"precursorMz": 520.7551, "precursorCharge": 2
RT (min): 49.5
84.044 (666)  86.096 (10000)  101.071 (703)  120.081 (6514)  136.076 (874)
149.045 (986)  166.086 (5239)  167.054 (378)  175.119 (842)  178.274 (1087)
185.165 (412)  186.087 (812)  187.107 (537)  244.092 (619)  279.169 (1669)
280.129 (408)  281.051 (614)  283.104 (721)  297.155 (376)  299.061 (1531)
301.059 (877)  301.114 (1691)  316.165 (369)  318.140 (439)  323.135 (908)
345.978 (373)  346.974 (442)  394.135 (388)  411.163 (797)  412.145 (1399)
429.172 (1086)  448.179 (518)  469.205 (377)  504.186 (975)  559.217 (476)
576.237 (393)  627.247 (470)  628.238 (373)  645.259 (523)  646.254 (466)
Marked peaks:
ion	m/z
y1 +F	166.09
y2 +L	279.17
b2 +QD	244.09
b3 +G	301.11
b4 +Q	429.17
b5 +F	576.24
b3-H2O	283.10
b4-H2O	411.16
b4-NH3	412.15
b5-NH3	559.22
b6-H2O	645.26
a1	101.07
internal GQ	186.09
internal SV	187.11
internal DGQF	448.18
imm Q-NH3	84.04
imm L/I	86.10
imm F	120.08
Best hit: QDGQFSVLF
Conf.: near certain
Modified residues: none | Chemical formula: C48H69N11O15 | Mass error: -1.7 ppm | Share of listed intensity explained: 71% | Source protein: Alpha-2-HS-glycoprotein (AHSG, P12763) | Location: 121-129 | Taxon: Bos taurus

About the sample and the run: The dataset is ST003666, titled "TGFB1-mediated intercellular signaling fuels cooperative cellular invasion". Organism(s): Homo sapiens. Sample conditions: material: conditioned medium; strain: leader subpopulation. Digested with trypsin. Run on Thermo Orbitrap Fusion Lumos Tribrid, fragmented with HCD.